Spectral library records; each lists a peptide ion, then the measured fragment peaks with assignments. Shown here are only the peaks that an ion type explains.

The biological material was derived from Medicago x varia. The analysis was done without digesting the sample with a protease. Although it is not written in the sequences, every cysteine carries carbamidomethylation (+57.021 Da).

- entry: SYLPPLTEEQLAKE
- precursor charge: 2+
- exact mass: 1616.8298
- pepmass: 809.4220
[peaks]
pk 183.149 16 <int(LP-28)>;
pk 195.112 4 <int(PP)>;
pk 200.140 12 <int(AK)>;
pk 211.145 13 <int(LP)>;
pk 215.140 5 <int(LT)>;
pk 223.108 100 <a(2)>;
pk 251.103 44 <b(2)>;
pk 258.107 6 <int(EQ)>;
pk 276.155 18 <y(2)>;
pk 308.196 10 <int(LPP)>;
pk 347.192 9 <y(3)>;
pk 364.182 5 <b(3)>;
pk 409.243 10 <int(PPLT)>;
pk 441.230 5 <int(PLTE)>;
pk 488.199 7 <int(TEEQ)>;
pk 538.285 9 <int(PPLTE)>;
pk 570.276 5 <int(PLTEE)>;
pk 627.833 7 <y(11)^2>;
pk 667.330 17 <int(PPLTEE)>;
pk 698.333 12 <int(PLTEEQ)>;
pk 717.377 4 <y(6)>;
pk 947.465 9 <y(8)>;
pk 1060.542 6 <y(9)>;
pk 1157.602 15 <y(10)>;
pk 1254.658 28 <y(11)>
END
Conf.: confident, 99%

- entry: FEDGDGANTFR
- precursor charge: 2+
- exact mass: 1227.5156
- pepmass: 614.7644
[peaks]
pk 120.081 100 <imm(F)>;
pk 158.092 3 <y(1)-17>;
pk 173.055 3 <int(DG)>;
pk 175.119 11 <y(1)>;
pk 216.097 3 <int(NT)>;
pk 249.123 33 <a(2)>;
pk 277.117 7 <b(2)>;
pk 305.161 3 <y(2)-17>;
pk 322.183 3 <y(2)>;
pk 406.209 3 <y(3)-17>;
pk 537.276 5 <y(4)>;
pk 665.337 29 <y(6)>;
pk 780.360 4 <y(7)>;
pk 837.383 17 <y(8)>;
pk 935.377 3 <y(9)-17>;
pk 952.413 20 <y(9)>;
pk 1081.445 4 <y(10)>
END
Conf.: confident, 99%

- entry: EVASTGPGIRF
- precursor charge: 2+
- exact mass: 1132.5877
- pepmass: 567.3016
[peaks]
pk 120.080 67 <imm(F)>;
pk 141.065 6 <int(AS-18)>;
pk 155.082 8 <int(GP)>;
pk 159.076 7 <int(AS)>;
pk 166.086 15 <y(1)>;
pk 171.112 10 <int(VA)>;
pk 201.123 100 <a(2)>;
pk 211.108 10 <b(2)-18>;
pk 229.118 22 <b(2)>;
pk 282.145 9 <b(3)-18>;
pk 295.178 10 <y(5)^2>;
pk 322.185 6 <y(2)>;
pk 492.291 10 <y(4)>;
pk 572.320 12 <y(5)-17>;
pk 589.347 29 <y(5)>;
pk 629.344 7 <y(6)-17>;
pk 646.368 45 <y(6)>;
pk 747.417 22 <y(7)>;
pk 834.450 33 <y(8)>;
pk 905.484 52 <y(9)>
END
Conf.: confident, 99%

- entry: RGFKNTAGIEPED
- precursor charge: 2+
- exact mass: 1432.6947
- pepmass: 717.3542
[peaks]
pk 245.077 58 <y(2)-18>;
pk 263.088 18 <y(2)>;
pk 342.131 10 <y(3)-18>;
pk 360.140 80 <y(3)>;
pk 603.336 9 <b(5)>;
pk 704.382 8 <b(6)>;
pk 804.447 7 <a(8)>;
pk 832.444 29 <b(8)>;
pk 917.534 61 <a(9)>;
pk 945.533 14 <b(9)>;
pk 1046.575 100 <a(10)>;
pk 1057.541 10 <b(10)-17>;
pk 1074.569 53 <b(10)>
END
Conf.: confident, 99%